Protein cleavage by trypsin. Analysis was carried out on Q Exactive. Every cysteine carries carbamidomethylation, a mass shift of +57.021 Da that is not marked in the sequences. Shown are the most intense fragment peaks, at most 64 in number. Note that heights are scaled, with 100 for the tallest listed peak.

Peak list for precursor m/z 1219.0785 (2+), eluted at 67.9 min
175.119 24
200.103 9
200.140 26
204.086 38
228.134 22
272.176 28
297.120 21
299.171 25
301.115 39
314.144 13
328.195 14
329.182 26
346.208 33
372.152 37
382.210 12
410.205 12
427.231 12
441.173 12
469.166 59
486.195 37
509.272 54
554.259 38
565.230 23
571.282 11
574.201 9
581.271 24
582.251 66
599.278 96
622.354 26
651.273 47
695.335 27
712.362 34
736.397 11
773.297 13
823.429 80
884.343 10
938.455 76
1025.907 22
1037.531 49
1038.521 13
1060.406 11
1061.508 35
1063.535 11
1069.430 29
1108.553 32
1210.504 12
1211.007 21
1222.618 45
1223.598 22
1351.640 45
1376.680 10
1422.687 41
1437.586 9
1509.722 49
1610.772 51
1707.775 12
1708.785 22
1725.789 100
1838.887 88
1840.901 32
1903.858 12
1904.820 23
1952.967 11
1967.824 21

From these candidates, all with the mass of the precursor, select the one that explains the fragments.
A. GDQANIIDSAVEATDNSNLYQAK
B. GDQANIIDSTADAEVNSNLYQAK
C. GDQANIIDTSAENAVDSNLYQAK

Pick C, GDQANIIDTSAENAVDSNLYQAK.

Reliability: 0.99
Peak annotations: 346.208 = y3, 509.272 = y4, 622.354 = y5, 736.397 = y6, 823.429 = y7, 938.455 = y8, 1037.531 = y9, 1108.553 = y10, 1222.618 = y11, 1351.640 = y12, 1422.687 = y13, 1509.722 = y14, 1610.772 = y15, 1725.789 = y16, 1838.887 = y17, 301.115 = b3, 372.152 = b4, 486.195 = b5, 599.278 = b6, 712.362 = b7, 200.140 = y2-H2O, 328.195 = y3-H2O, 329.182 = y3-NH3, 1707.775 = y16-H2O, 1708.785 = y16-NH3, 469.166 = b5-NH3, 581.271 = b6-H2O, 582.251 = b6-NH3, 695.335 = b7-NH3, 571.282 = a6, 200.103 = internal QA, 228.134 = internal NI, 299.171 = internal ANI, 314.144 = internal QAN, 427.231 = internal QANI